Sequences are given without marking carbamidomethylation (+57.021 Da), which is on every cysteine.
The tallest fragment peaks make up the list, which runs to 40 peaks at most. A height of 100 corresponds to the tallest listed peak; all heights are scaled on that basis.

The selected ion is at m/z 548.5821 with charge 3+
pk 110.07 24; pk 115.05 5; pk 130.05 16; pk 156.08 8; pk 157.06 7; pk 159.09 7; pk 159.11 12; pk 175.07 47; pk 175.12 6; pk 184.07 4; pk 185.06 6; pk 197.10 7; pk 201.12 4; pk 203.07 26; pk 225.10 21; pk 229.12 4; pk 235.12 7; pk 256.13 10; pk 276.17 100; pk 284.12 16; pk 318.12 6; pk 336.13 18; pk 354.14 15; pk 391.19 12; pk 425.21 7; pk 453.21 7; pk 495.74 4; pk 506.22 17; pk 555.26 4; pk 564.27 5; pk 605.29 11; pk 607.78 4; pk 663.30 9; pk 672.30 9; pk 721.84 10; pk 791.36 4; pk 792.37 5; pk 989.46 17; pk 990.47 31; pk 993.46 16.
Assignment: DSVESHPTWVDDTR
Match probability: 0.99
PTMs: none
Calculated monoisotopic mass: 1642.7223 Da
Precursor error: +1.3 ppm
Cleavages seen: 8 of 13
Source protein: Early estrogen-induced gene 1 protein (EEIG1, Q5T9C2)
Residues: 310-323
Taxon: Homo sapiens
Labelled peaks: 276.17 y(2), 175.07 a(2), 203.07 b(2), 110.07 imm(H), 225.10 int SH, 336.13 int ESH-H2O, 506.22 y(4), 989.46 y(8), 284.12 b(3)-H2O, 354.14 int ESH, 391.19 y(3), 605.29 y(5), 197.10 int SH-CO, 235.12 int HP, 159.09 imm(W), 453.21 int VESH, 175.12 y(1), 185.06 b(2)-H2O, 229.12 int VE, 201.12 int VE-CO, 791.36 y(6)

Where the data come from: The sample material stems from Homo sapiens. Digestion was done with trypsin. Tandem mass spectra were obtained by HCD.